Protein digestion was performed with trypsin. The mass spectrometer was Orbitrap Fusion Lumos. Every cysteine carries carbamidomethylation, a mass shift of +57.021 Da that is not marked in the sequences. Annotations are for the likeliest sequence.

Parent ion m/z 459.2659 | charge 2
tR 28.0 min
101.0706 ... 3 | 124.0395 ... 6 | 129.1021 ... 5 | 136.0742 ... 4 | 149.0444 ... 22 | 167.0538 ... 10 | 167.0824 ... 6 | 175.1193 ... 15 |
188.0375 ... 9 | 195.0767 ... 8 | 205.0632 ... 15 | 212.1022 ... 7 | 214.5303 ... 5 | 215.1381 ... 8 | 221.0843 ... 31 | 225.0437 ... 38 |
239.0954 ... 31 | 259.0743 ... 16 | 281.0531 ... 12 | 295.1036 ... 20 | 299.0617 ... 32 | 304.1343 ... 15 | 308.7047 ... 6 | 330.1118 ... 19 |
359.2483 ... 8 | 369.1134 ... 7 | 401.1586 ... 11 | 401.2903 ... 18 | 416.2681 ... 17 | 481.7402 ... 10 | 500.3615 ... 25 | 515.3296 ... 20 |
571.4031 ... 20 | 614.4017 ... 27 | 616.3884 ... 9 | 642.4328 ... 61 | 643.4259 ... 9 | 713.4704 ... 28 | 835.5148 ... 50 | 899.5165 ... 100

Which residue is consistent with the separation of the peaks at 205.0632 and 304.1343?
A difference of 99.0711 is observed; it matches valine (V), residue mass 99.0684.

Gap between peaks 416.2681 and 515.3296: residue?
Observed 99.0615, residue mass 99.0684, matched to valine (V).

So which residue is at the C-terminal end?
Arginine (R).

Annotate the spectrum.
175.1193 -> y1 | 205.0632 -> b2 | 304.1343 -> b3 | 416.2681 -> y4 | 515.3296 -> y5 | 614.4017 -> y6 | 713.4704 -> y7

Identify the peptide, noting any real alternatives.
- GM(+15.99)VVVGLAR [confident]

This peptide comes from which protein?
GH05294p (rdhB, Q9VD30), residues 33 to 41 (other genes whose proteins hold it: 1).